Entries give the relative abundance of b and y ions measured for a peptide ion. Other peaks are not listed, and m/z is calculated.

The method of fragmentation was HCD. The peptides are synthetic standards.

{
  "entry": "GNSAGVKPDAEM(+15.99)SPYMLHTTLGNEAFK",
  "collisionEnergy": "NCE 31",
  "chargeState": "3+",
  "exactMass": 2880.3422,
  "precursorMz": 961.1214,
  "mass": [147.11,172.07,259.10,294.18,365.22,486.23,559.29,665.33,778.41,826.41,879.46,980.50,1026.49,1117.56,1134.52,1230.65,1260.55,1294.59],
  "intensity": [0.54,0.31,0.23,0.48,0.30,0.20,0.18,0.39,0.15,0.16,0.38,0.73,0.28,1.00,0.25,0.20,0.25,0.19],
  "label": ["y1","b2","b3","y2","y3","b6","y10^2","y6","y7","b9","y8","y9","b11","y10","y20^2","y11","b13","b25^2"]
}

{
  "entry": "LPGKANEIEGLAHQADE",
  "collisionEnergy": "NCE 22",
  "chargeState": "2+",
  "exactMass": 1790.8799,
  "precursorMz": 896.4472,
  "mass": [396.26,462.18,599.24,670.28,710.38,729.89,765.41,791.38,822.92,839.91,840.38,952.51,969.43,1082.51,1122.62,1193.65,1330.71],
  "intensity": [0.09,0.14,0.31,0.19,0.07,0.44,0.43,0.65,1.00,0.22,0.33,0.24,0.08,0.06,0.16,0.17,0.15],
  "label": ["b4","y4","y5","y6","b7","b14^2","b15^2","y15^2","b16^2","y16^2","y8","b9","y9","y10","b11","b12","b13"]
}

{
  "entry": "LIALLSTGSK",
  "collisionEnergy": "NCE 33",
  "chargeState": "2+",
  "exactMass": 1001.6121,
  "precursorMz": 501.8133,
  "mass": [147.11,227.18,234.14,291.17,298.21,392.21,411.30,479.25,592.33,705.41,776.45,889.54],
  "intensity": [0.05,0.27,0.04,0.08,0.17,0.12,0.02,0.27,0.28,0.20,1.00,0.10],
  "label": ["y1","b2","y2","y3","b3","y4","b4","y5","y6","y7","y8","y9"]
}

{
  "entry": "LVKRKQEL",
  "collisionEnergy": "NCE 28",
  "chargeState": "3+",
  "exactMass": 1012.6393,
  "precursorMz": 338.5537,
  "mass": [132.10,213.16,401.25,441.78,450.78,673.40,801.49],
  "intensity": [0.12,0.03,0.31,0.16,1.00,0.05,0.05],
  "label": ["y1","b2","y6^2","b7^2","y7^2","y5","y6"]
}

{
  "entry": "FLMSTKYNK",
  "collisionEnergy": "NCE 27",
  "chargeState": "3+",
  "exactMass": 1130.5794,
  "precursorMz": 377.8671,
  "mass": [147.11,261.16,261.16,276.66,327.18,370.70,392.20,424.22,436.22,436.22,492.76,552.31,653.36,740.39,871.43,871.44],
  "intensity": [0.18,0.28,0.28,0.02,0.12,0.29,0.01,0.30,0.81,0.81,0.33,0.15,0.34,1.00,0.17,0.17],
  "label": ["y1","y2","b2","y4^2","y5^2","y6^2","b3","y3","y7^2","b7^2","y8^2","y4","y5","y6","y7","b7"]
}

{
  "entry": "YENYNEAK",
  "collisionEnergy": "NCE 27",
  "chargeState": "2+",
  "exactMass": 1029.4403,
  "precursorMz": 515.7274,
  "mass": [147.11,218.15,293.11,347.19,369.67,407.16,434.20,461.24,570.22,624.30,684.26,738.34,813.30,867.38,884.34],
  "intensity": [0.04,0.09,0.38,0.03,0.01,0.06,0.01,0.09,0.02,0.13,0.01,1.00,0.01,0.35,0.01],
  "label": ["y1","y2","b2","y3","y6^2","b3","y7^2","y4","b4","y5","b5","y6","b6","y7","b7"]
}

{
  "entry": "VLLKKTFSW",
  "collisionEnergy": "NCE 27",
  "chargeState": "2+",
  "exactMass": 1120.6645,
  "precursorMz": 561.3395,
  "mass": [205.10,213.16,292.13,326.24,398.72,415.78,439.20,454.34,455.26,459.29,511.81,540.25,582.43,668.34,683.48,796.44,830.55,909.52,917.58,1022.60],
  "intensity": [0.32,0.75,0.33,0.09,0.03,0.01,0.03,0.02,0.78,0.08,0.80,0.02,0.06,0.29,0.06,0.52,0.14,1.00,0.17,0.08],
  "label": ["y1","b2","y2","b3","y6^2","b7^2","y3","b4","y7^2","b8^2","y8^2","y4","b5","y5","b6","y6","b7","y7","b8","y8"]
}

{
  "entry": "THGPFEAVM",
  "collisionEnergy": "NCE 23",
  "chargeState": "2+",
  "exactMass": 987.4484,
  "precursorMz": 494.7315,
  "mass": [150.06,239.11,249.13,320.16,335.15,370.67,420.21,449.21,540.26,669.30,740.34,839.40],
  "intensity": [0.59,0.01,0.15,0.01,0.02,0.42,0.18,0.01,0.02,0.10,1.00,0.82],
  "label": ["y1","b2","y2","y3","b6^2","b7^2","b8^2","y4","b5","b6","b7","b8"]
}

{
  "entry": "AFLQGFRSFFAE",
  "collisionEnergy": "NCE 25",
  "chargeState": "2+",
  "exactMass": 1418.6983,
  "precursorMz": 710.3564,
  "mass": [148.06,219.10,219.11,332.20,366.17,454.24,460.26,480.73,513.23,517.28,527.78,544.76,600.27,601.30,601.31,636.83,664.35,674.84,756.37,820.45,903.44,907.48,960.46,1054.55,1088.52,1201.60,1201.62,1272.65],
  "intensity": [0.38,0.48,0.74,0.38,0.24,0.02,0.13,0.02,0.03,0.05,0.24,0.18,0.03,0.65,0.65,0.16,0.03,0.04,0.17,0.12,0.16,0.08,1.00,0.52,0.61,0.78,0.78,0.17],
  "label": ["y1","y2","b2","b3","y3","b8^2","b4","y8^2","y4","b5","b9^2","y9^2","y5","y10^2","b10^2","b11^2","b6","y11^2","y6","b7","y7","b8","y8","b9","y9","y10","b10","b11"]
}